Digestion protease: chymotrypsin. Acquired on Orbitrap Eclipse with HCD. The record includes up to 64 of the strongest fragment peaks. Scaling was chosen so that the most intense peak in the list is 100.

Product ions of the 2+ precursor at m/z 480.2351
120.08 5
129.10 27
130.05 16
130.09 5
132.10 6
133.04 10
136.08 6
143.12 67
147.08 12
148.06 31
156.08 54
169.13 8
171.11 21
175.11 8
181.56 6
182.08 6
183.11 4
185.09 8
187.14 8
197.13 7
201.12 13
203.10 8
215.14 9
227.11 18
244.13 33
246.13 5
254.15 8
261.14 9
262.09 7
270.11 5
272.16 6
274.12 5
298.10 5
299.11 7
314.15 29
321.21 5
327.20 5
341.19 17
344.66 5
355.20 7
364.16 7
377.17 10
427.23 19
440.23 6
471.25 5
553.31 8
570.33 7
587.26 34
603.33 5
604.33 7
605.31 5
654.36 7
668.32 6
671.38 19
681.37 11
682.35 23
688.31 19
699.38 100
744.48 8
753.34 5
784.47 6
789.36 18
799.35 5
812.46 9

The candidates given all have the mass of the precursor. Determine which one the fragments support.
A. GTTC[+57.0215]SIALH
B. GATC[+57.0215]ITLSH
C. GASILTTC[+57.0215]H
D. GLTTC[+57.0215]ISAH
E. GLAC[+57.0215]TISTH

D, which is GLTTC[+57.0215]ISAH. The number of matched b and y ions is 1 for A, 2 for B, 1 for C, 10 for D and 3 for E.

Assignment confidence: 0.99
Fragment ions:
- imm C(cam), 133.04
- a2+, 143.12
- y1+, 156.08
- b2+, 171.11
- y2+, 227.11
- b3-H2O+, 254.15
- b3+, 272.16
- y3+, 314.15
- y6++, 344.66
- b4-H2O+, 355.20
- y4+, 427.23
- y5+, 587.26
- y6+, 688.31
- y7+, 789.36